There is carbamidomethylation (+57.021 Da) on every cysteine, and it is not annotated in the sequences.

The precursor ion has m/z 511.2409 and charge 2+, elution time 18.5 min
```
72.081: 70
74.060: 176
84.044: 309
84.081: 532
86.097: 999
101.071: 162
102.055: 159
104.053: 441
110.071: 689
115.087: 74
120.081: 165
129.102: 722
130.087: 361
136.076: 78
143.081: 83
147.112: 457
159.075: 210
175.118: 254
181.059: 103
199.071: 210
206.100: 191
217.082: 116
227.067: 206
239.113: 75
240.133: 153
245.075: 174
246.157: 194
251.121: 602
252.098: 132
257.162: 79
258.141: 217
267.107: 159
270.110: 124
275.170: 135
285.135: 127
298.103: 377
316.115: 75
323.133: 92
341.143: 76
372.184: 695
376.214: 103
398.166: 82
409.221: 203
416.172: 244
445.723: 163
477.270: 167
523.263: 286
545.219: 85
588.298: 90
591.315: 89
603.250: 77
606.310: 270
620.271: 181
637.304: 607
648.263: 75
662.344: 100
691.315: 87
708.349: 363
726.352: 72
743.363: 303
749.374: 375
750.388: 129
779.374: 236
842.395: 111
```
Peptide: MFHETTQK 99%
Calculated monoisotopic mass: 1020.4699 Da; Precursor error: -2.6 ppm; Explained intensity: 51%; Bonds covered: 7 of 7; Species: Saccharomyces cerevisiae; Order not fixed by the main ion series: none
Fragment ions:
```
72.081: 70 (?)
74.060: 176 (T immonium)
84.044: 309 (E-H2O immonium)
84.081: 532 (K-NH3 immonium)
86.097: 999 (?)
101.071: 162 (Q immonium)
102.055: 159 (E immonium)
104.053: 441 (M immonium)
110.071: 689 (H immonium)
115.087: 74 (?)
120.081: 165 (F immonium)
129.102: 722 (y1-H2O)
130.087: 361 (y1-NH3)
136.076: 78 (?)
143.081: 83 (?)
147.112: 457 (y1)
159.075: 210 (?)
175.118: 254 (?)
181.059: 103 (?)
199.071: 210 (?)
206.100: 191 (?)
217.082: 116 (?)
227.067: 206 (?)
239.113: 75 (?)
240.133: 153 (?)
245.075: 174 (?)
246.157: 194 (?)
251.121: 602 (a2)
252.098: 132 (?)
257.162: 79 (y2-H2O)
258.141: 217 (y2-NH3)
267.107: 159 (?)
270.110: 124 (?)
275.170: 135 (y2)
285.135: 127 (?)
298.103: 377 (?)
316.115: 75 (?)
323.133: 92 (?)
341.143: 76 (?)
372.184: 695 (y6^2)
376.214: 103 (y3)
398.166: 82 (b3-H2O)
409.221: 203 (?)
416.172: 244 (b3)
445.723: 163 (y7^2)
477.270: 167 (y4)
523.263: 286 (?)
545.219: 85 (b4)
588.298: 90 (y5-H2O)
591.315: 89 (?)
603.250: 77 (?)
606.310: 270 (y5)
620.271: 181 (?)
637.304: 607 (?)
648.263: 75 (?)
662.344: 100 (?)
691.315: 87 (?)
708.349: 363 (?)
726.352: 72 (y6-NH3)
743.363: 303 (y6)
749.374: 375 (?)
750.388: 129 (?)
779.374: 236 (?)
842.395: 111 (?)
```
Looks chimeric with: EDAANNYAR (2+, m/z 512.23): 175.12 is y1; 245.08 is b2; 246.16 is y2; 316.12 is b3; 409.22 is y3; 523.26 is y4; 637.30 is y5; 779.37 is y7

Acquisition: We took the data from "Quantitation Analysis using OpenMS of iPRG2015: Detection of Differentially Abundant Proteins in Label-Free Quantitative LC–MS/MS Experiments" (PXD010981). Taxon: Saccharomyces cerevisiae. Sample details: strain: S288c (ATCC 204508); material: tryptic digest of whole cells with spiked-in protein digests; spike-in mixture: sample 1. Digested with trypsin. Instrument used: Q Exactive. Fragmentation used: HCD.